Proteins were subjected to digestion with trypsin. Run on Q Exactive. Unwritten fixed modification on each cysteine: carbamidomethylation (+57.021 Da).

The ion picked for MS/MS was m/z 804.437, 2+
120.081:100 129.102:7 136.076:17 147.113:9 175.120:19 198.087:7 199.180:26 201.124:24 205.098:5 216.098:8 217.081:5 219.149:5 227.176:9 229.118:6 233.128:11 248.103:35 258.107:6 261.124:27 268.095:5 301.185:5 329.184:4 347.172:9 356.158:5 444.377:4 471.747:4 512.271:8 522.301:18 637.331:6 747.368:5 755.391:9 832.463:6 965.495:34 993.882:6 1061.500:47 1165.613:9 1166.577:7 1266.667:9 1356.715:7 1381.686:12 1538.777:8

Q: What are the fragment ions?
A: 120.081 = immonium F; 175.120 = y1; 198.087 = int. NT-H2O; 199.180 = a2; 201.124 = int. SI; 216.098 = int. NT; 217.081 = int. DT; 227.176 = b2; 229.118 = int. LD; 329.184 = int. INT; 512.271 = b5-H2O; 522.301 = y4; 637.331 = y5; 965.495 = y8; 1165.613 = y10; 1266.667 = y11; 1381.686 = y12

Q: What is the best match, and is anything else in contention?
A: LLDTSINTLDFTVR (confidence 99%)

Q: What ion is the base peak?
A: The identity of the m/z 120.081 peak is immonium F: the immonium ion of phenylalanine.